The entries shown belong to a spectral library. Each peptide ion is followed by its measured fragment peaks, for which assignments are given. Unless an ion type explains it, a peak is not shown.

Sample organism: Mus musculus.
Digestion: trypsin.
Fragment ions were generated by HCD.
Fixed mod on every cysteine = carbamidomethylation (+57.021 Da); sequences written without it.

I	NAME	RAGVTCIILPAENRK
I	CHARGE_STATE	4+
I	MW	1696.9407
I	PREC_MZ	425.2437
"m/z","Rel. Int.","assignment"
"129.1025","269","y(1)-H2O"
"130.0866","124","y(1)-NH3"
"133.0433","471","C(cam) immonium"
"141.1024","162","PA-CO internal"
"147.1130","202","y(1)"
"169.0974","131","PA internal"
"199.1808","707","II-CO internal"
"201.1239","59","VT internal"
"211.1189","53","b(2)-NH3"
"227.1756","406","II internal"
"234.1400","149","b(5)-H2O^2+"
"243.1455","56","b(5)^2+"
"246.1273","401","CI-CO internal"
"257.1723","76","a(3)"
"262.0859","54","TC internal"
"274.1221","229","CI internal"
"285.1673","440","b(3)"
"356.2408","615","a(4)"
"357.6984","945","y(6)^2+"
"384.2355","619","b(4)"
"387.2065","91","CII internal"
"400.2307","60","y(3)-NH3"
"414.2402","116","y(7)^2+"
"417.2570","207","y(3)"
"457.2882","140","a(5)"
"467.2730","406","b(5)-H2O"
"485.2831","225","b(5)"
"546.2996","211","y(4)"
"617.3370","381","y(5)"
"645.3138","272","b(6)"
"697.3629","81","y(6)-NH3"
"714.3900","1000","y(6)"
"827.4741","185","y(7)"
"940.5578","76","y(8)"
Certainty: confident, 99%

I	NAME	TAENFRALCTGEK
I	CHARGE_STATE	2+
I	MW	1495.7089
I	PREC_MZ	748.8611
"m/z","Rel. Int.","assignment"
"102.0553","221","E immonium"
"112.0873","67","R-NH3 immonium"
"120.0811","70","F immonium"
"129.1024","948","y(1)-H2O"
"130.0864","693","y(1)-NH3"
"133.0432","126","C(cam) immonium"
"145.0971","675","a(2)"
"147.1128","1000","y(1)"
"159.0766","92","TG internal"
"173.0921","494","b(2)"
"244.0926","66","EN internal"
"258.1447","321","y(2)-H2O"
"276.1554","95","y(2)"
"302.1347","85","b(3)"
"333.1768","248","y(3)"
"416.1773","67","b(4)"
"434.2251","246","y(4)"
"594.2557","156","y(5)"
"598.2983","83","y(10)^2+"
"662.8183","102","y(11)^2+"
"698.3399","105","y(12)^2+"
"719.3486","122","b(6)"
"739.8556","166","precursor-H2O^2+"
"762.3857","66","a(7)"
"778.3740","104","y(7)"
"790.3862","92","b(7)"
"875.4729","190","a(8)"
"903.4691","209","b(8)"
"1035.4999","98","a(9)"
"1063.5002","70","b(9)"
"1081.5405","76","y(9)"
"1193.5731","107","a(11)"
"1195.5801","71","y(10)"
"1221.5641","151","b(11)"
"1322.6091","144","a(12)"
"1324.6201","78","y(11)"
"1350.6121","171","b(12)"
Certainty: confident, 99%

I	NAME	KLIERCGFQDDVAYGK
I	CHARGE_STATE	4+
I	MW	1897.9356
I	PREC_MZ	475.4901
"m/z","Rel. Int.","assignment"
"101.0714","84","Q immonium"
"101.1077","47","a(1)"
"102.0553","72","E immonium"
"120.0810","316","F immonium"
"129.1023","1000","y(1)-H2O"
"130.0863","255","y(1)-NH3"
"136.0757","375","Y immonium"
"143.1178","74","VA-CO internal"
"147.1127","310","y(1)"
"171.1127","32","VA internal"
"186.1236","153","y(2)-H2O"
"187.1077","91","y(2)-NH3"
"204.1342","645","y(2)"
"207.1128","249","AY-CO internal"
"224.1756","39","b(2)-H2O"
"225.1596","44","b(2)-NH3"
"231.0611","33","DD internal"
"235.1082","46","AY internal"
"242.1860","53","b(2)"
"367.1972","360","y(3)"
"429.2361","65","b(7)^2+"
"438.2343","506","y(4)"
"502.7706","126","b(8)^2+"
"537.3031","87","y(5)"
"558.2873","29","b(9)-NH3^2+"
"566.7992","50","b(9)^2+"
"615.7996","54","b(10)-NH3^2+"
"624.3092","45","b(10)^2+"
"652.3304","30","y(6)"
"673.3109","40","b(11)-NH3^2+"
"681.8251","137","b(11)^2+"
Certainty: confident, 99%

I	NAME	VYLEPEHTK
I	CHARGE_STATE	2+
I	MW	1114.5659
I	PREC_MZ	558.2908
"m/z","Rel. Int.","assignment"
"102.0553","38","E immonium"
"110.0717","1000","H immonium"
"129.1024","401","y(1)-H2O"
"130.0864","198","y(1)-NH3"
"136.0758","360","Y immonium"
"147.1128","228","y(1)"
"199.1078","54","EP-CO internal"
"215.1393","27","LE-CO internal"
"227.1027","77","EP internal"
"235.1442","219","a(2)"
"239.1142","26","HT internal"
"243.1340","23","LE internal"
"263.1390","103","b(2)"
"364.1613","25","PEH internal"
"367.2116","39","y(3)-H2O"
"385.2202","57","y(3)"
"593.3043","40","y(5)-H2O"
"611.3145","137","y(5)"
"722.3461","46","y(6)-H2O"
"853.4411","45","y(7)"
Certainty: confident, 98%

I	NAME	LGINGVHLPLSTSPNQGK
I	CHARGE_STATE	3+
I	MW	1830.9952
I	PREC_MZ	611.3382
"m/z","Rel. Int.","assignment"
"101.0713","89","Q immonium"
"110.0717","664","H immonium"
"129.1024","340","y(1)-H2O"
"130.0865","121","y(1)-NH3"
"143.1179","307","a(2)"
"147.1129","194","y(1)"
"171.1129","301","b(2)"
"172.0716","92","NG internal"
"183.1494","337","LP-CO internal"
"204.1345","210","y(2)"
"211.1442","140","LP internal"
"212.1031","186","PN internal"
"223.1554","291","HL-CO internal"
"228.1343","74","IN internal"
"237.1342","64","VH internal"
"251.1503","307","HL internal"
"271.1399","90","NGV internal"
"272.1477","146","y(5)^2+"
"285.1552","98","GIN internal"
"294.1561","251","GVH internal"
"298.1757","82","PLS internal"
"314.1820","139","y(3)-H2O"
"315.1664","219","y(3)-NH3"
"332.1927","186","y(3)"
"340.1615","212","PNQ internal"
"342.1769","64","GING internal"
"346.1982","80","b(7)^2+"
"407.2399","80","GVHL internal"
"408.1989","322","NGVH internal"
"446.2356","149","y(4)"
"526.2614","168","y(5)-NH3"
"543.2889","1000","y(5)"
"630.3210","299","y(6)"
"663.3936","183","a(7)"
"674.3622","100","b(7)-NH3"
"691.3891","487","b(7)"
"731.3678","174","y(7)"
"776.4786","70","a(8)"
"787.4481","64","b(8)-NH3"
"804.4731","173","b(8)"
"818.3995","377","y(8)"
"931.4837","86","y(9)"
"1011.5125","86","y(10)-NH3"
"1028.5370","684","y(10)"
"1141.6198","68","y(11)"
Certainty: confident, 99%

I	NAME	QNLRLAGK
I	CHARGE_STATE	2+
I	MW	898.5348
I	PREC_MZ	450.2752
"m/z","Rel. Int.","assignment"
"101.0714","205","a(1)"
"101.1079","49","K immonium"
"112.0873","53","R-NH3 immonium"
"129.1025","1000","y(1)-H2O"
"130.0865","505","y(1)-NH3"
"147.1129","437","y(1)"
"186.1240","161","y(2)-H2O"
"187.1080","96","y(2)-NH3"
"204.1345","360","y(2)"
"225.0983","126","b(2)-H2O"
"226.0825","96","b(2)-NH3"
"243.1092","50","b(2)"
"247.6457","50","b(4)-H2O^2+"
"248.1374","57","b(4)-NH3^2+"
"275.1715","151","y(3)"
"339.1665","59","b(3)-NH3"
"339.7058","46","b(6)-H2O^2+"
"377.2220","278","b(7)^2+"
"388.2555","83","y(4)"
"441.2696","388","precursor-H2O^2+"
"441.7622","304","precursor-NH3^2+"
"495.2676","471","b(4)-NH3"
"512.2946","81","b(4)"
"527.3304","51","y(5)-NH3"
"544.3572","114","y(5)"
"608.3526","175","b(5)-NH3"
"625.3820","43","b(5)"
"657.4410","234","y(6)"
"668.4203","104","a(6)"
"679.3887","198","b(6)-NH3"
"696.4150","67","b(6)"
"725.4465","57","a(7)"
"736.4101","257","b(7)-NH3"
"753.4340","162","b(7)"
"771.4908","217","y(7)"
Certainty: confident, 99%